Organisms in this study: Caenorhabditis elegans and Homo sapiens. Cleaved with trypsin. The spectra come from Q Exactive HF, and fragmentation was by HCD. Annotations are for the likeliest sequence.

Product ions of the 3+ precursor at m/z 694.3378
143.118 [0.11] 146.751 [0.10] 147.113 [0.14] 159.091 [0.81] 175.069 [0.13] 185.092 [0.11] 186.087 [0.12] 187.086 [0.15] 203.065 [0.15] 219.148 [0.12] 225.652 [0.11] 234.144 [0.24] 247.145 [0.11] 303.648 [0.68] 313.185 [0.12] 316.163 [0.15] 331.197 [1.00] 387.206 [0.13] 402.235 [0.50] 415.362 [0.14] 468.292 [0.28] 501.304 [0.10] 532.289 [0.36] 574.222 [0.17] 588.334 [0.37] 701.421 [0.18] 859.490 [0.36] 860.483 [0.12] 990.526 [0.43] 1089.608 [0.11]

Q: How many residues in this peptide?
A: 20 residues in total.

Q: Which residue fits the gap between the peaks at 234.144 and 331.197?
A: The residue mass of proline (P) is 97.053, which matches the gap of 97.053.

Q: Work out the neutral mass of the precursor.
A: 2079.992 Da. Working: subtract the proton mass 1.00728 from the m/z, then multiply by 3.

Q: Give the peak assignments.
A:
147.11	y1
234.14	y2
331.20	y3
402.24	y4
501.30	y5
588.33	y6
701.42	y7
859.49	y9
990.53	y10
1089.61	y11
203.07	b2
574.22	b5
313.19	y3-H2O
175.07	a2
185.09	int. PS
186.09	int. NA
159.09	Imm-W

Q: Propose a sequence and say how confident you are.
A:
  DSWNAGIM(+15.99)TVMSALSVAPSK	98%